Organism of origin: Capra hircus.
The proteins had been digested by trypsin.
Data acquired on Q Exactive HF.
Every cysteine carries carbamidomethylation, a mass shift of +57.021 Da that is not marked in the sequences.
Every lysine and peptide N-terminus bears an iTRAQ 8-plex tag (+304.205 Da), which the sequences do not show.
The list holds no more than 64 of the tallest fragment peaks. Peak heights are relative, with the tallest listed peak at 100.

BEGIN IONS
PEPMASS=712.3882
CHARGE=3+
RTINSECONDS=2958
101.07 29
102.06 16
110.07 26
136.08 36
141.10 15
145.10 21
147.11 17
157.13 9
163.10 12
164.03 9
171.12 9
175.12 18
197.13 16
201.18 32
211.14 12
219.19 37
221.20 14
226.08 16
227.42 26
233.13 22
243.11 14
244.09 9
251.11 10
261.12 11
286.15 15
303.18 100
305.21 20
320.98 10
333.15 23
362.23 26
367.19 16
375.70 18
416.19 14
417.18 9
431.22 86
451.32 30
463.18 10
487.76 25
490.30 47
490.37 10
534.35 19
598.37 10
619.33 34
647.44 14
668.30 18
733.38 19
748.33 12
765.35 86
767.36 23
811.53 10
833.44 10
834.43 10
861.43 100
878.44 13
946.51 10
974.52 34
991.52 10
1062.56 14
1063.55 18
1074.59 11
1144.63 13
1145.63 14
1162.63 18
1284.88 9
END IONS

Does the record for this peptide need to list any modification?
None.

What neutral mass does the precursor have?
In daltons, 2134.143, from (m/z − 1.00728) × 3.

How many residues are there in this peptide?
16 amino acid residues.

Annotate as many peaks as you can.
175.12 y1 +R; 303.18 y2 +Q; 668.30 y5 +YSD; 765.35 y6 +P; 878.44 y7 +I; 991.52 y8 +L; 1062.56 y9 +A; 362.23 b1 +G; 490.30 b2 +Q; 619.33 b3 +E; 733.38 b4 +N; 861.43 b5 +Q; 974.52 b6 +L; 1144.63 b8 +VA; 286.15 y2-NH3; 748.33 y6-NH3; 833.44 a5; 171.12 int(VA); 211.14 int(IP); 226.08 int(EN-H2O); 233.13 int(PY-CO); 243.11 int(NQ); 244.09 int(EN); 261.12 int(PY); 463.18 int(PYSD); 101.07 imm. Q; 102.06 imm. E; 136.08 imm. Y

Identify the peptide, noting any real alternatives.
GQENQLVALIPYSDQR - 0.90